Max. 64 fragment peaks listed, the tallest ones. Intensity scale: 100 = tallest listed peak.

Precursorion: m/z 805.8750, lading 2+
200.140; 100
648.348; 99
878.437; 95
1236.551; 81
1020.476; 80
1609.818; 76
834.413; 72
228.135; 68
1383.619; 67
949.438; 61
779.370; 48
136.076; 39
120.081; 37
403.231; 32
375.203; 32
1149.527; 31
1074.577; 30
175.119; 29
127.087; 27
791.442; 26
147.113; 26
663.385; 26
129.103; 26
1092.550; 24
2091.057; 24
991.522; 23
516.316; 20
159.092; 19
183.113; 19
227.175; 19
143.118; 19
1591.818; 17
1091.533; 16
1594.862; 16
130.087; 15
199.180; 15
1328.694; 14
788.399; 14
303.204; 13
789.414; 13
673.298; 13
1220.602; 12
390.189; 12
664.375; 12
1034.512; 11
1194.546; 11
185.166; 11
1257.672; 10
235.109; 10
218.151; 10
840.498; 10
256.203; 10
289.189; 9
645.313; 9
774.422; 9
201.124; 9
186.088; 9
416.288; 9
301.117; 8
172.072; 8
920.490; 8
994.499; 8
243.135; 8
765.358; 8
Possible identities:
  NIFSEADGEPSAAFR [0.99]
Elemental formula: C70H103N19O25 | Mass error: -1.1 ppm | Share of listed intensity explained: 44% | Bond coverage: 8 of 14 | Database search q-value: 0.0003 | Residues whose order the peaks leave open: N1-I2, G8-E9, P10-F14
Peaks accounted for: 175.119: y1 +R, 648.348: y6, 834.413: y8 +GE, 949.438: y9 +D, 1020.476: y10 +A, 1149.527: y11 +E, 1236.551: y12 +S, 1383.619: y13 +F, 228.135: b2 +NI, 375.203: b3 +F, 200.140: a2, 235.109: internal FS, 120.081: imm. F

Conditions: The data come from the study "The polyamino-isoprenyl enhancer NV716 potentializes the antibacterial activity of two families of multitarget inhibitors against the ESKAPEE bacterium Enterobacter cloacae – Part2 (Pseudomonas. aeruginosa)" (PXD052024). Organism(s): Pseudomonas aeruginosa BWHPSA046. Experimental condition: strain: PAO1; material: total cell lysate; extract: streptavidin enrichment of desthiobiotin-clicked proteins. Cleaved with trypsin. Note that the instrument was Q Exactive Plus. Fragments with a clear isotope pattern were recalculated as singly charged ions.